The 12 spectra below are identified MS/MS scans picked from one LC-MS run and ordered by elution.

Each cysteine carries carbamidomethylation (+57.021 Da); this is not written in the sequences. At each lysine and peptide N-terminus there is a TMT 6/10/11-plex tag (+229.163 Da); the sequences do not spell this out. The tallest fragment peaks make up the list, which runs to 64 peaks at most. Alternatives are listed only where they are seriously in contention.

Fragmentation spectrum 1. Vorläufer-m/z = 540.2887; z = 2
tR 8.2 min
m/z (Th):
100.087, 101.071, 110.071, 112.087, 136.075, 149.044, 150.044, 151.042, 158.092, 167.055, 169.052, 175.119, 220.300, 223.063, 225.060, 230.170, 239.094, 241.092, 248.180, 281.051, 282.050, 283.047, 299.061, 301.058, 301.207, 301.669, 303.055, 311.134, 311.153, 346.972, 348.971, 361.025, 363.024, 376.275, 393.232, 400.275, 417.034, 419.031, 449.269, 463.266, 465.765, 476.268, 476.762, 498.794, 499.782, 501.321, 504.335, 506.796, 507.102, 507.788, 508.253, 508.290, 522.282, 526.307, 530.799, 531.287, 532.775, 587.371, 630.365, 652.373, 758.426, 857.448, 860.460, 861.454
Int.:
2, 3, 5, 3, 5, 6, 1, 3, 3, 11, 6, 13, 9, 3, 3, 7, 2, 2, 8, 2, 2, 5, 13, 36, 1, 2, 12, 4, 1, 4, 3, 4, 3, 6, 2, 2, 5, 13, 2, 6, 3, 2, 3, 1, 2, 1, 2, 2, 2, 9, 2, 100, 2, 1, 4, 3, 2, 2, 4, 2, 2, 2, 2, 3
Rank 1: AVTEQM(+15.99)R
Chance of being right: 90%
Ions assigned: 101.071 = immonium Q, 112.087 = immonium R-NH3, 158.092 = y1-NH3, 175.119 = y1, 230.170 = tag ion, 301.207 = b1, 400.275 = b2, 501.321 = b3, 508.290 = parent-CH4SO++, 531.287 = parent-H2O++, 630.365 = b4, 758.426 = b5

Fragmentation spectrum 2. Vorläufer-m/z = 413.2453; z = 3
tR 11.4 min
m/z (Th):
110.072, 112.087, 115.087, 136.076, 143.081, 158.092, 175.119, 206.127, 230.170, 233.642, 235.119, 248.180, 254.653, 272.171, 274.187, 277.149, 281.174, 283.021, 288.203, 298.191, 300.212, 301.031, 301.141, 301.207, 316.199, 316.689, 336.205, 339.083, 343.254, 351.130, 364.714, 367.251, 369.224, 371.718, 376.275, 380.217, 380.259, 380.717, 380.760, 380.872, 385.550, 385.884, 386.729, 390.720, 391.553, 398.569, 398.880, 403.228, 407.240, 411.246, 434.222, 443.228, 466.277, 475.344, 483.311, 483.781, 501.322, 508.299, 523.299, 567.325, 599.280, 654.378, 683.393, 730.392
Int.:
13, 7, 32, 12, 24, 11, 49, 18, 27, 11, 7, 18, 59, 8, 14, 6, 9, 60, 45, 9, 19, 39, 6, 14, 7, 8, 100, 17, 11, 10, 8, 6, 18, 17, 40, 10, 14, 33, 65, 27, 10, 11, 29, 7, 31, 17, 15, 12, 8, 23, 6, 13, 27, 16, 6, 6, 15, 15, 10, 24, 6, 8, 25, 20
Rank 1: RLGDTPPPR
Chance of being right: 99%
Ions assigned: 112.087 = immonium R-NH3, 158.092 = y1-NH3, 175.119 = y1, 230.170 = tag ion, 233.642 = y4++, 272.171 = y2, 336.205 = b4++, 369.224 = y3, 386.729 = b5++, 407.240 = parent-H2O+++, 466.277 = y4, 483.781 = b7++, 523.299 = b8-H2O++, 567.325 = y5, 654.378 = b4-NH3

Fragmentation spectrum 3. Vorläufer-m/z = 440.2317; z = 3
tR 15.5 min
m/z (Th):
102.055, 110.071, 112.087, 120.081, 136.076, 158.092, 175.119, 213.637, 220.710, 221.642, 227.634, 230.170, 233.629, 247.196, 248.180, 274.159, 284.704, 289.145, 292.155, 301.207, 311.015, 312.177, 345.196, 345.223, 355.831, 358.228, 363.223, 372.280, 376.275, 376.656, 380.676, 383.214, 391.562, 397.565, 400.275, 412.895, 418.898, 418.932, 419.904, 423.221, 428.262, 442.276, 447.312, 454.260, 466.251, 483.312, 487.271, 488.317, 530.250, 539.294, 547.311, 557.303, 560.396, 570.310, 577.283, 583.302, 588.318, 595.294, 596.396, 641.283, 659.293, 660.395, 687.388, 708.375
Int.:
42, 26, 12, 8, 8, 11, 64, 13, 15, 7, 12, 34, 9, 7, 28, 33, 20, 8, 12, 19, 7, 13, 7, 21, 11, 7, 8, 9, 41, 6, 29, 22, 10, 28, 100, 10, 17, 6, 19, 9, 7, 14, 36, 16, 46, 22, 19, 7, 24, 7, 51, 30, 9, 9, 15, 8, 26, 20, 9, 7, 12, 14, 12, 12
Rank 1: AVM(+15.99)LEM(+15.99)AHR
Chance of being right: 99%
Ions assigned: 102.055 = immonium E, 110.071 = immonium H, 112.087 = immonium R-NH3, 158.092 = y1-NH3, 175.119 = y1, 230.170 = tag ion, 301.207 = b1, 312.177 = y2, 372.280 = a2, 383.214 = y3, 400.275 = b2, 418.898 = parent-CH4SO+++, 466.251 = y4-CH4SO, 483.312 = b3-CH4SO, 530.250 = y4, 547.311 = b3, 595.294 = y5-CH4SO, 596.396 = b4-CH4SO, 641.283 = y5-H2O, 659.293 = y5, 660.395 = b4, 708.375 = y6-CH4SO

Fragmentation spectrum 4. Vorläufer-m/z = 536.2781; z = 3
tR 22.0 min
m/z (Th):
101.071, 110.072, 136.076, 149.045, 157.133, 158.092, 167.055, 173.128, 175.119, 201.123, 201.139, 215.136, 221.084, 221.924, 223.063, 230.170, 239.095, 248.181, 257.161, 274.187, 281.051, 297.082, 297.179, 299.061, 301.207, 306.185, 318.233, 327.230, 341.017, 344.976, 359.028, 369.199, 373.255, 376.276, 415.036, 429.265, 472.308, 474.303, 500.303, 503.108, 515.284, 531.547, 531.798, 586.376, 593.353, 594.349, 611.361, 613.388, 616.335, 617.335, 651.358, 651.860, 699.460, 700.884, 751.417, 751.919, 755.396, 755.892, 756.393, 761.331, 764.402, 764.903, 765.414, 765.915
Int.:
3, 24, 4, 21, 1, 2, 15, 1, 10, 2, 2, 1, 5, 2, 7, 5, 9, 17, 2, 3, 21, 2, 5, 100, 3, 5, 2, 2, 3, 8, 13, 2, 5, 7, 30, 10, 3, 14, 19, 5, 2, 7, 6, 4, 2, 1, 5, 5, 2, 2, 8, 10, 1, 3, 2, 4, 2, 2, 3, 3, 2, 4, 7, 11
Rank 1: VVGTIM(+15.99)GGYDGHR
Chance of being right: 90%
Ions assigned: 110.072 = immonium H, 136.076 = immonium Y, 158.092 = y1-NH3, 175.119 = y1, 230.170 = tag ion, 369.199 = y3, 586.376 = b4, 699.460 = b5, 761.331 = y7

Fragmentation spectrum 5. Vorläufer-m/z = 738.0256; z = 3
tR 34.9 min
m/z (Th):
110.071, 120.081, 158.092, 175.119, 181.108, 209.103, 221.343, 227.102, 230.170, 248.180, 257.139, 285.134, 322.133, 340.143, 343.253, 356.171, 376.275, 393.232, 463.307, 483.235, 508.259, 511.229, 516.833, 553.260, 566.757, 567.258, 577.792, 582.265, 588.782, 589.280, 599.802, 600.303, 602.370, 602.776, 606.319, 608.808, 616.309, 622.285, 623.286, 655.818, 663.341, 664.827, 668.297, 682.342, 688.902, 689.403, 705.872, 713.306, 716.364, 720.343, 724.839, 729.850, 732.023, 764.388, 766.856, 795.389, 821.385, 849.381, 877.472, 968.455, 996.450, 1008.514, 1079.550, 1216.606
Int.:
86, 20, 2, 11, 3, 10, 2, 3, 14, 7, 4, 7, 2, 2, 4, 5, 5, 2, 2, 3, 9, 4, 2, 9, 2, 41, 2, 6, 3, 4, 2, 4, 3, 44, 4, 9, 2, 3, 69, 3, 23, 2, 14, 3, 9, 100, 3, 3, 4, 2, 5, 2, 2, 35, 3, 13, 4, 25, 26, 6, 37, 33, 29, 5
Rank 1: YDDPEFHAMLTGGSTSVR
Chance of being right: 99%
Ions assigned: 110.071 = immonium H, 120.081 = immonium F, 158.092 = y1-NH3, 175.119 = y1, 181.108 = int. HA-CO, 209.103 = int. HA, 227.102 = int. PE, 230.170 = tag ion, 257.139 = int. FH-CO, 285.134 = int. FH, 340.143 = int. HAM, 356.171 = int. FHA, 393.232 = b1, 508.259 = b2, 511.229 = int. PEFH, 567.258 = b7++, 582.265 = int. PEFHA, 599.802 = y12-H2O++, 602.776 = b8++, 606.319 = y6, 608.808 = y12++, 623.286 = b3, 663.341 = y7, 668.297 = b9++, 682.342 = y13++, 713.306 = int. PEFHAM, 720.343 = b4, 724.839 = b10++, 732.023 = parent-H2O+++, 764.388 = y8, 795.389 = y15++, 821.385 = a5, 849.381 = b5, 877.472 = y9, 968.455 = a6, 996.450 = b6, 1008.514 = y10, 1079.550 = y11, 1216.606 = y12

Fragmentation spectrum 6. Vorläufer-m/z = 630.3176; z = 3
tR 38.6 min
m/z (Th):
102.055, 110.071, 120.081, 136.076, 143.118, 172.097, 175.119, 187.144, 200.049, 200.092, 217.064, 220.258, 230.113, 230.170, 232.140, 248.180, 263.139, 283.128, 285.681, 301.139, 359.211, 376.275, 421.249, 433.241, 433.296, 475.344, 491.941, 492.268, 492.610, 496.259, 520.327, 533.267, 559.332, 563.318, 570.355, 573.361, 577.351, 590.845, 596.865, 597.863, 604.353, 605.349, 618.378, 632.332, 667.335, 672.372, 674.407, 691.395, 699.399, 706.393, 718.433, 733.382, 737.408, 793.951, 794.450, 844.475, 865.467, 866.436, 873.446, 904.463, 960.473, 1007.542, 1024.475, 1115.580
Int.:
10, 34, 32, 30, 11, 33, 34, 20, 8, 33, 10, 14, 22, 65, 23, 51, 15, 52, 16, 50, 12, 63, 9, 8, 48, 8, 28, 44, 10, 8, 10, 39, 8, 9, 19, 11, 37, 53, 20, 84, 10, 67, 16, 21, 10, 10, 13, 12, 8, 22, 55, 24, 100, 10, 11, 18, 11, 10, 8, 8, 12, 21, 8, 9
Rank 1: FDIIM(+15.99)SGM(+15.99)TVTQER
Chance of being right: 99%
Ions assigned: 102.055 = immonium E, 120.081 = immonium F, 175.119 = y1, 230.170 = tag ion, 492.268 = b2, 533.267 = y4, 577.351 = a3, 605.349 = b3, 632.332 = y5, 718.433 = b4, 733.382 = y6, 865.467 = b5, 873.446 = y8-CH4SO, 960.473 = y9-CH4SO, 1024.475 = y9

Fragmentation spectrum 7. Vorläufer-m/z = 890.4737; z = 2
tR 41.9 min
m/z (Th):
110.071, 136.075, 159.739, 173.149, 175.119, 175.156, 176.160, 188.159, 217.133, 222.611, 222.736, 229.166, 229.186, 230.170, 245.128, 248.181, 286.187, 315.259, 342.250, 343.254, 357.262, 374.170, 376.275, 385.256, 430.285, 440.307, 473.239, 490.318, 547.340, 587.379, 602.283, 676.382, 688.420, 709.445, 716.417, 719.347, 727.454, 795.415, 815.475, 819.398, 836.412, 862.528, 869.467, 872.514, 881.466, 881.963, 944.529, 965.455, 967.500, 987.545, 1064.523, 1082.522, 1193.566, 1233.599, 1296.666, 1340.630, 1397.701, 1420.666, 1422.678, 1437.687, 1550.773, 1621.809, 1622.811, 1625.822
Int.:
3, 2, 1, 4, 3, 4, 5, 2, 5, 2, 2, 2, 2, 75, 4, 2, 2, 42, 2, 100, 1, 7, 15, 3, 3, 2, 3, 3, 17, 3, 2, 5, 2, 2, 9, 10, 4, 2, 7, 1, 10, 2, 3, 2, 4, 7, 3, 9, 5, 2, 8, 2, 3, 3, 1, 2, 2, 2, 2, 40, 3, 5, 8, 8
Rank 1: LPFEVECEGNK
Chance of being right: 99%
Ions assigned: 217.133 = int. PF-CO, 230.170 = tag ion, 245.128 = int. PF, 315.259 = a1, 343.254 = b1, 374.170 = int. PFE, 376.275 = y1, 440.307 = b2, 473.239 = int. PFEV, 490.318 = y2, 547.340 = y3, 587.379 = b3, 602.283 = int. PFEVE, 676.382 = y4, 688.420 = a4, 716.417 = b4, 719.347 = y10++, 836.412 = y5, 881.466 = parent-H2O++, 881.963 = parent-NH3++, 944.529 = b6, 965.455 = y6, 1064.523 = y7, 1193.566 = y8, 1233.599 = b8, 1340.630 = y9, 1420.666 = y10-NH3, 1437.687 = y10

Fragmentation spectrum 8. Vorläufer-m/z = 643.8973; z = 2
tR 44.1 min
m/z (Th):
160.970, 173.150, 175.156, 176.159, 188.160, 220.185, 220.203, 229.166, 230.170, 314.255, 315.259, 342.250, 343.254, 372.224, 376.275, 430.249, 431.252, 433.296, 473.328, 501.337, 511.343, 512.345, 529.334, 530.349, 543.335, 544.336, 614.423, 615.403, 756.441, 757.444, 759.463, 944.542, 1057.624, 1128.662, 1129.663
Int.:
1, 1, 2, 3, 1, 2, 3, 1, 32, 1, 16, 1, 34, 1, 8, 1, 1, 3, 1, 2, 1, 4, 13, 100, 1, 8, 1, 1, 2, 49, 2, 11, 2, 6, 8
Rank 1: IWLDPGK
Chance of being right: 95%
Ions assigned: 230.170 = tag ion, 315.259 = a1, 343.254 = b1, 376.275 = y1, 433.296 = y2, 501.337 = a2, 529.334 = b2, 530.349 = y3, 614.423 = a3, 757.444 = b4, 944.542 = y6

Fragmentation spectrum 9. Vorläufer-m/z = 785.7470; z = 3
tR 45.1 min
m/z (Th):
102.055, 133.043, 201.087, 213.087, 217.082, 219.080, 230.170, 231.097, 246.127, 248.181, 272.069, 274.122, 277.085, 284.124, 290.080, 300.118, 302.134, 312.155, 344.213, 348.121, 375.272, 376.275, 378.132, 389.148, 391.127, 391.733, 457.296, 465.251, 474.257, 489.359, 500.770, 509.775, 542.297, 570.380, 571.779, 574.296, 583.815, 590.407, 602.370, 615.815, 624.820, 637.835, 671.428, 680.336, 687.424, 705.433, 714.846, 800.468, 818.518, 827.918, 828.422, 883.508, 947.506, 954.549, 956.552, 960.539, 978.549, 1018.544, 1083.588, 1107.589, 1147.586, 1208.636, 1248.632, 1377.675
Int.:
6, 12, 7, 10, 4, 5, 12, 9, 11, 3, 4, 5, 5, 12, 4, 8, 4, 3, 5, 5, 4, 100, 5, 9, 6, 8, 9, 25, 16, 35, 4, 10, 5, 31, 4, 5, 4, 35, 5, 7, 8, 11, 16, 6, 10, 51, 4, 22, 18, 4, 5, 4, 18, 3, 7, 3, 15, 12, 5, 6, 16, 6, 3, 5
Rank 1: NLLTEM(+15.99)AETECLDTLK
Chance of being right: 99%
Ions assigned: 102.055 = immonium E, 133.043 = immonium C(cam), 201.087 = int. AE, 213.087 = int. TE-H2O, 217.082 = int. DT, 219.080 = int. M(+15.99)A, 230.170 = tag ion, 231.097 = int. TE, 246.127 = int. CL-CO, 272.069 = int. EC-H2O, 274.122 = int. CL, 277.085 = int. EM(+15.99), 284.124 = int. AET-H2O, 290.080 = int. EC, 302.134 = int. AET, 344.213 = b1, 348.121 = int. EM(+15.99)A, 376.275 = y1, 378.132 = int. TEM(+15.99), 389.148 = int. CLD, 391.127 = int. TEC, 457.296 = b2, 489.359 = y2, 570.380 = b3, 590.407 = y3, 671.428 = b4, 687.424 = y4-H2O, 705.433 = y4, 800.468 = b5, 818.518 = y5, 883.508 = b6-CH4SO, 947.506 = b6, 954.549 = b7-CH4SO, 960.539 = y6-H2O, 978.549 = y6, 1018.544 = b7, 1083.588 = b8-CH4SO, 1107.589 = y7, 1147.586 = b8, 1208.636 = y8, 1248.632 = b9, 1377.675 = b10

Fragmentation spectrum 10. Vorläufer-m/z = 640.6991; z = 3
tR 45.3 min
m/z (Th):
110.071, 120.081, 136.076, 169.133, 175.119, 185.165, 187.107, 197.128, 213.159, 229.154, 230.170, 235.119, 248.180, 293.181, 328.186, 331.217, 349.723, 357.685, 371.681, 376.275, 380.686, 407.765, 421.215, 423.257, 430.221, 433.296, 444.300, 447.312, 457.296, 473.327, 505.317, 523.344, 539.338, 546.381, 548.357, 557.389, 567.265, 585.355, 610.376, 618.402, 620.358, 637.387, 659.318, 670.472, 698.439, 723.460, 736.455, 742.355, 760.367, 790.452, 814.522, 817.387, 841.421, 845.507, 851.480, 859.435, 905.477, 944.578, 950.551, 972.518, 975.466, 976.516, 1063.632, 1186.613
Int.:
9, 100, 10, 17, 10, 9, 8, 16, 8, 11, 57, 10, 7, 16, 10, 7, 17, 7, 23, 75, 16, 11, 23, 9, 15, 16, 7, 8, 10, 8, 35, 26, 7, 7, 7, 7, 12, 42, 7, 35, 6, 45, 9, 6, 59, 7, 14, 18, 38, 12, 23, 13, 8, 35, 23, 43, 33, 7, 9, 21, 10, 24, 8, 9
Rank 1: TM(+15.99)LDEASIPVLEK
Chance of being right: 90%
Ions assigned: 230.170 = tag ion, 331.217 = b1, 376.275 = y1, 407.765 = y5++, 505.317 = y2, 618.402 = y3, 814.522 = y5, 817.387 = b5-H2O, 975.466 = b7-H2O
Probable second peptide in the scan: ADENTVLVDVNFK [z=3] - 523.344 = y2, 637.387 = y3, 659.318 = b4, 736.455 = y4, 760.367 = b5, 851.480 = y5, 859.435 = b6, 950.551 = y6, 972.518 = b7, 1063.632 = y7, 1186.613 = b9

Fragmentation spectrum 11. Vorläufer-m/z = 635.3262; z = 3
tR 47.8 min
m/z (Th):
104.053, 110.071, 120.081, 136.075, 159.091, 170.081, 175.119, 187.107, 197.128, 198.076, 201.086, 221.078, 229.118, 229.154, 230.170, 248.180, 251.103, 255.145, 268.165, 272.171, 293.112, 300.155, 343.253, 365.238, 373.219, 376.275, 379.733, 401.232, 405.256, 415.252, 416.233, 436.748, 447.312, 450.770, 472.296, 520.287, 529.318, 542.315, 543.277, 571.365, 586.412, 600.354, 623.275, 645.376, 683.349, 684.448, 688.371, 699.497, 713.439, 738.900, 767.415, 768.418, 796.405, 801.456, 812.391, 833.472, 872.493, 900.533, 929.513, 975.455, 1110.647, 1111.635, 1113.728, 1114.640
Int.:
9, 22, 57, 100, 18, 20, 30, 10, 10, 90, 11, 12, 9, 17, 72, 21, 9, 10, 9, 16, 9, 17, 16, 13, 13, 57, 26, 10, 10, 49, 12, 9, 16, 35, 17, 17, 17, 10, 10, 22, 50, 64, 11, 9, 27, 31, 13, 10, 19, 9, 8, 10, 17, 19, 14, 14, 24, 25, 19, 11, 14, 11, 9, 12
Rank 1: ADIAITDYEYFTPR
Chance of being right: 99%
Ions assigned: 120.081 = immonium F, 136.075 = immonium Y, 175.119 = y1, 230.170 = tag ion, 255.145 = y2-NH3, 272.171 = y2, 300.155 = int. DIA, 373.219 = y3, 416.233 = b2, 520.287 = y4, 529.318 = b3, 600.354 = b4, 683.349 = y5, 713.439 = b5, 812.391 = y6, 929.513 = b7, 975.455 = y7

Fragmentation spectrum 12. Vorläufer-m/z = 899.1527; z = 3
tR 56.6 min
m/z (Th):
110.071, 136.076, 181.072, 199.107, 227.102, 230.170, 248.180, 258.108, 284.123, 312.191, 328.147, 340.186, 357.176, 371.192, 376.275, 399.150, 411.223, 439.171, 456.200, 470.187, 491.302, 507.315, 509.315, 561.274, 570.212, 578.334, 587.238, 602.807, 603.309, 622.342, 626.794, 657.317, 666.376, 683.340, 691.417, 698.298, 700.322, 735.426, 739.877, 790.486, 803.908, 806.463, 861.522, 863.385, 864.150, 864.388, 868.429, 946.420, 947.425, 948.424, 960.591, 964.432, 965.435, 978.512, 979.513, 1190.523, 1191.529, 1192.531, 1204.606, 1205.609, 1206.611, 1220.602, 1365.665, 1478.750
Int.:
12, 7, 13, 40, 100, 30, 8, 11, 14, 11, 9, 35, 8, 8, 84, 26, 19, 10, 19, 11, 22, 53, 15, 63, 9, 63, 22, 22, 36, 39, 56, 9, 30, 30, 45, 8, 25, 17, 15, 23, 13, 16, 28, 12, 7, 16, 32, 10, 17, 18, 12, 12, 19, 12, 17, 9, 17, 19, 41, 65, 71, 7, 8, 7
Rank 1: HDLAPDENMLLQEVAVLSDK
Chance of being right: 99%
Ions assigned: 110.071 = immonium H, 230.170 = tag ion, 284.123 = int. APD, 357.176 = int. QEV, 371.192 = int. LQE, 376.275 = y1, 491.302 = y2, 561.274 = b8++, 578.334 = y3, 626.794 = b9++, 666.376 = b4, 683.340 = b10++, 691.417 = y4, 739.877 = b11++, 790.486 = y5, 803.908 = b12++, 861.522 = y6, 868.429 = b13++, 960.591 = y7, 1365.665 = b10, 1478.750 = b11

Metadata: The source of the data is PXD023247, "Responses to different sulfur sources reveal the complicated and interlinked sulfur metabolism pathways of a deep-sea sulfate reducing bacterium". The sample was sourced from Oceanidesulfovibrio marinus. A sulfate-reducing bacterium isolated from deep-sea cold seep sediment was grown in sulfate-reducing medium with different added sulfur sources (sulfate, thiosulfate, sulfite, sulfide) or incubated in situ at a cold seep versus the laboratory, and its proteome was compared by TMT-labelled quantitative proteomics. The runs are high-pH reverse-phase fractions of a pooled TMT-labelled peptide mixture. Conditions of this sample: run type: fraction series; strain: CS1; material: cells. Proteins were cut into peptides with trypsin. Note that the data were acquired on Q Exactive Plus with HCD fragmentation.